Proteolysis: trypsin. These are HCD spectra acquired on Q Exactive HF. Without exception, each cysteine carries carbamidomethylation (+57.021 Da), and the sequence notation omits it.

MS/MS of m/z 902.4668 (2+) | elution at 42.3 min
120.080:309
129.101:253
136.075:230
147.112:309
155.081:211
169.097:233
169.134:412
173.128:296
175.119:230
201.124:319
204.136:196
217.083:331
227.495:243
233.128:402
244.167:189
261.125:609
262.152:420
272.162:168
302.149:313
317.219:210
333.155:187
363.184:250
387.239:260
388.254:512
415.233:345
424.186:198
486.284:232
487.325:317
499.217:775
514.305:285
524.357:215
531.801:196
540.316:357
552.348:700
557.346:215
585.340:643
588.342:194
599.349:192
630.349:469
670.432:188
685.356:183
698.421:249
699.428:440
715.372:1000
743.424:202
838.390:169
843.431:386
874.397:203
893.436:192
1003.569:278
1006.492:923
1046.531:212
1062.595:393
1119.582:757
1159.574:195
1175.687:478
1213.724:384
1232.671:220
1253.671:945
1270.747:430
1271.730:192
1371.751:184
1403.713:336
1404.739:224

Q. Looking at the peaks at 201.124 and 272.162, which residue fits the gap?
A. The residue mass of alanine (A) is 71.037, which matches the gap of 71.038.

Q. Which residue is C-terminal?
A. Arginine (R).

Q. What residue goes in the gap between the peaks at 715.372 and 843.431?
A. Gap: 128.059 | Match: glutamine (Q) | Residue mass: 128.059

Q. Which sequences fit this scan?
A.
1. SLAEGNLLYQPQLDSR | 99%

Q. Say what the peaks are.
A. 136.08 -> Y immonium; 173.13 -> a2; 175.12 -> y1; 201.12 -> b2; 244.17 -> a3; 262.15 -> y2; 272.16 -> b3; 685.36 -> b7; 715.37 -> y6; 843.43 -> y7; 1006.49 -> y8; 1119.58 -> y9; 1232.67 -> y10; 1403.71 -> y12

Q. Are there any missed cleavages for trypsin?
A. Zero missed sites.

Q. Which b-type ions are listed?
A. b2, b3 and b7.